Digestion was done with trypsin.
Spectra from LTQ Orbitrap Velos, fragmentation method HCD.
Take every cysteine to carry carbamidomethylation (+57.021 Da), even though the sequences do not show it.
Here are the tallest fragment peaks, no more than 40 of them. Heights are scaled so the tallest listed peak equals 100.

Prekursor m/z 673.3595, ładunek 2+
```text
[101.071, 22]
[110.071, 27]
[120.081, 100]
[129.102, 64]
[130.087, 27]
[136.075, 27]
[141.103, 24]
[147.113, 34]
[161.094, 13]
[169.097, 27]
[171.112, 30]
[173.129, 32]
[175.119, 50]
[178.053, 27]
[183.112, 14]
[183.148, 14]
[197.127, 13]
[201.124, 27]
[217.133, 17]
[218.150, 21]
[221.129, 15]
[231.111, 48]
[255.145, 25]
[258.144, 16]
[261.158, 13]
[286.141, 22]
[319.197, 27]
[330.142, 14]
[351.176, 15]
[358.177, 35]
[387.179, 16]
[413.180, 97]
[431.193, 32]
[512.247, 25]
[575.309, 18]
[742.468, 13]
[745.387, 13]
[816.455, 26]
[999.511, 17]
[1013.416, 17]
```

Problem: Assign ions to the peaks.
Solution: 147.113: y1+ | 218.150: y2+ | 319.197: y3+ | 575.309: y5+ | 816.455: y8+ | 330.142: b3+ | 431.193: b4+ | 129.102: y1-H2O+ | 130.087: y1-NH3+ | 201.124: y2-NH3+ | 413.180: b4-H2O+ | 512.247: b5-H2O+ | 171.112: internal-VA | 101.071: immonium Q | 120.081: immonium F

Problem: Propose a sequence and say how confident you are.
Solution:
1. (-17.03)-QAFTVAAVQQTAK - 99%

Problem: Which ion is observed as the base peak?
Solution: m/z 120.081, ion immonium F, the immonium ion of phenylalanine.

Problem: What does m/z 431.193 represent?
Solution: The annotation at m/z 431.193 is b4+, which stands for the first 4 residues (QAFT), charge 1+.

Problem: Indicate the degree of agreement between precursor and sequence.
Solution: Using the theoretical m/z of 673.3592, one obtains an error of +0.5 ppm.

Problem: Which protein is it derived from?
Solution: TBC1 domain family member 1 (Tbc1d1, Q60949), residues 363 to 375.